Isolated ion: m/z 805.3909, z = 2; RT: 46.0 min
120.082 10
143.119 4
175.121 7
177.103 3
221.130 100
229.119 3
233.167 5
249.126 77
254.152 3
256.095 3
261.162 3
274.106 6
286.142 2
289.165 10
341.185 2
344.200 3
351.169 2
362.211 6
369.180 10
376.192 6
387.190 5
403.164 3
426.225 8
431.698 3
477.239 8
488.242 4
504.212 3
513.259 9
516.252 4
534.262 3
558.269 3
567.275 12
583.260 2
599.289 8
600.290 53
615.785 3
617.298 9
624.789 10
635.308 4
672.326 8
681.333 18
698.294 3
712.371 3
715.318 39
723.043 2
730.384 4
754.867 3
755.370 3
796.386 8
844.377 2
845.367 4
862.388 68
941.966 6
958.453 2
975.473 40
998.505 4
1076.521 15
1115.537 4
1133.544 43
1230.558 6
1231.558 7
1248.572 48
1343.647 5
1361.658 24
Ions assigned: 175.12: y1; 289.17: y2; 426.23: y3; 513.26: y4; 600.29: y5; 715.32: y6; 862.39: y7; 431.70: y7²⁺; 975.47: y8; 488.24: y8²⁺; 1076.52: y9; 1133.54: y10; 567.28: y10²⁺; 1248.57: y11; 624.79: y11²⁺; 1361.66: y12; 681.33: y12²⁺; 754.87: y13²⁺; 249.13: b2; 362.21: b3; 477.24: b4; 534.26: b5; 635.31: b6; 583.26: y5-NH3; 698.29: y6-NH3; 844.38: y7-H2O; 845.37: y7-NH3; 958.45: y8-NH3; 1115.54: y10-H2O; 558.27: y10-H2O²⁺; 1230.56: y11-H2O; 615.79: y11-H2O²⁺; 1343.65: y12-H2O; 672.33: y12-H2O²⁺; 344.20: b3-H2O; 516.25: b5-H2O; 617.30: b6-H2O; 730.38: b7-H2O; 221.13: a2; 796.39: precursor-H2O²⁺; 229.12: int(LD); 233.17: int(FL-CO); 256.10: int(DGT-H2O); 261.16: int(FL); 274.11: int(DGT); 286.14: int(LDG); 376.19: int(FLD); 387.19: int(LDGT); 120.08: imm(F); 755.37: y13²⁺ iso1; 1231.56: y11-H2O iso1
ID: TFLDGTLFDSSHNR (0.99)
Modified residues: none | Elemental formula: C70H104N20O24 | Calculated mass: 1608.7532 Da | Mass error: +8.7 ppm | Neutral mass: 1608.767 Da | Order not fixed by the main ion series: none

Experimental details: Sample: Homo sapiens. The experiment used HCD for fragmentation.